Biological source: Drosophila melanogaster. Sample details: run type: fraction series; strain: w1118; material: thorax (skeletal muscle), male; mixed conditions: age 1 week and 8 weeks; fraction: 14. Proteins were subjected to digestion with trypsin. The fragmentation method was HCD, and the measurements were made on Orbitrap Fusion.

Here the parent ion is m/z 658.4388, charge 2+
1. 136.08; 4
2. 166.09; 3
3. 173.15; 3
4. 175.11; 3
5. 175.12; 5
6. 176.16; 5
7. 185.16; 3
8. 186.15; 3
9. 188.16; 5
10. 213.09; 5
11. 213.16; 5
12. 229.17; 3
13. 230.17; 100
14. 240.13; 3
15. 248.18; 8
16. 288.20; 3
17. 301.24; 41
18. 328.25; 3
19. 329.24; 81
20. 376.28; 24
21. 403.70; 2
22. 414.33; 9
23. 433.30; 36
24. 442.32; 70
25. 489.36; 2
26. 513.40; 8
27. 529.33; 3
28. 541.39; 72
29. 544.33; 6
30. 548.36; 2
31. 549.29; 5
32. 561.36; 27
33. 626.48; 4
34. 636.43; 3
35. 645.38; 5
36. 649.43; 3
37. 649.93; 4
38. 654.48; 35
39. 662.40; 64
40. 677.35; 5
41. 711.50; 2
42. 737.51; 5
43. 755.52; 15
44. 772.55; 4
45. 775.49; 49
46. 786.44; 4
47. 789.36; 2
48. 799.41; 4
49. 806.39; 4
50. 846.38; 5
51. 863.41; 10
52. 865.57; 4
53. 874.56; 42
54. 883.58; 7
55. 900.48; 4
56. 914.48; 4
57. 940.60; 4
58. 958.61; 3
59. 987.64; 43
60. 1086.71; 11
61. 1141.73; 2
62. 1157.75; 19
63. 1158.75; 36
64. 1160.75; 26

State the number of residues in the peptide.
The peptide has 8 residues.

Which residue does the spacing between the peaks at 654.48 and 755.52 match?
The difference is 101.04, which corresponds to threonine (T), residue mass 101.05.

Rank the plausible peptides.
[TMT6plex]-VIVITQGK[TMT6plex] (99%)

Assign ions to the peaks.
185.16 → internal IV-CO
213.16 → internal IV
230.17 → intact tag
301.24 → a1
329.24 → b1
376.28 → y1
414.33 → a2
433.30 → y2
442.32 → b2
513.40 → a3
541.39 → b3
544.33 → y3-NH3
561.36 → y3
626.48 → a4
645.38 → y4-NH3
649.43 → p-H2O²⁺
649.93 → p-NH3²⁺
654.48 → b4
662.40 → y4
737.51 → b5-H2O
755.52 → b5
775.49 → y5
865.57 → b6-H2O
874.56 → y6
883.58 → b6
940.60 → b7
987.64 → y7

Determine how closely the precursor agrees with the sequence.
The mass error is -0.8 ppm, as the calculated m/z is 658.4393.

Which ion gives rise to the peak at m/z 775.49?
The peak at m/z 775.49 is assigned to y5, which represents the last 5 residues (ITQGK), charge 1+.

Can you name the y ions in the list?
y1, y2, y3, y4, y5, y6 and y7.

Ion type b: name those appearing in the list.
b1, b2, b3, b4, b5, b6 and b7.